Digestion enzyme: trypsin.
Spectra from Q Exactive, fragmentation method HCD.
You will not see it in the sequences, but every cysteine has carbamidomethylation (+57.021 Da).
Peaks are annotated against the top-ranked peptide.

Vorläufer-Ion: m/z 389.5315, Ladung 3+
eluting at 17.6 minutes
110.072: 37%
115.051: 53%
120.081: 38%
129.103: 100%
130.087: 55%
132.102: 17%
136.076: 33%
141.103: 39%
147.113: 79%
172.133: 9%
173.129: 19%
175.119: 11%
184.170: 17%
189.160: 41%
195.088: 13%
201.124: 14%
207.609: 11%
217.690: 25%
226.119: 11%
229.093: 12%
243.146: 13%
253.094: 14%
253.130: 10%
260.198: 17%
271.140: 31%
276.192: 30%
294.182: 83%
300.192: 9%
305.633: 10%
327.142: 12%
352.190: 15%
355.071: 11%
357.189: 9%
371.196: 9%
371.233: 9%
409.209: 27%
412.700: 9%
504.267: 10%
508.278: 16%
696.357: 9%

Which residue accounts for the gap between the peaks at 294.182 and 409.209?
The two peaks differ by 115.027; this matches aspartate (D), residue mass 115.027.

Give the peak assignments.
129.10 y1-H2O, 294.18 y2, 147.11 y1, 130.09 y1-NH3, 115.05 b2, 120.08 imm. F, 409.21 y3, 508.28 y4, 229.09 b3, 696.36 y6

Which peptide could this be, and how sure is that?
GGNK(gg)STVDFK (confidence 0.99)